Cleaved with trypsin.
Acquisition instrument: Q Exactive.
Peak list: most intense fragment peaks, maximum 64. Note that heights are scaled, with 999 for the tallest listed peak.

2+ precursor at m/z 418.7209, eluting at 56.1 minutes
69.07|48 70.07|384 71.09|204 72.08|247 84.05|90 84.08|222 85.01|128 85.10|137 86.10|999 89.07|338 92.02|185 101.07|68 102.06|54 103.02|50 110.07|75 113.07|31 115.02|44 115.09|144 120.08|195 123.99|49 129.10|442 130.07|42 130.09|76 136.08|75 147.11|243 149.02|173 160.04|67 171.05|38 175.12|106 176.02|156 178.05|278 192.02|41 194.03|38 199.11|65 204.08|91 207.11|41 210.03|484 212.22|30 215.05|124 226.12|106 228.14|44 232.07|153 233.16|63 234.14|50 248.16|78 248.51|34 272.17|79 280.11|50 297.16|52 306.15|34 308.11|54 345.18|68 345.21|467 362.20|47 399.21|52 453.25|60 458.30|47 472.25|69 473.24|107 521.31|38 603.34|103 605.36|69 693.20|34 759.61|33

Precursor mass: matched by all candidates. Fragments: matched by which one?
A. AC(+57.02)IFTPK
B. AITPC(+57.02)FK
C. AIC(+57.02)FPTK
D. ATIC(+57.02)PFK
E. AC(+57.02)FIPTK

AC(+57.02)FIPTK, labeled E.

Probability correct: 0.98
What each peak is: 70.07 is imm(P) | 84.08 is imm(K-NH3) | 86.10 is imm(L/I) | 120.08 is imm(F) | 129.10 is y1-H2O | 130.09 is y1-NH3 | 147.11 is y1 | 204.08 is a2 | 232.07 is b2 | 248.16 is y2 | 345.21 is y3 | 458.30 is y4 | 605.36 is y5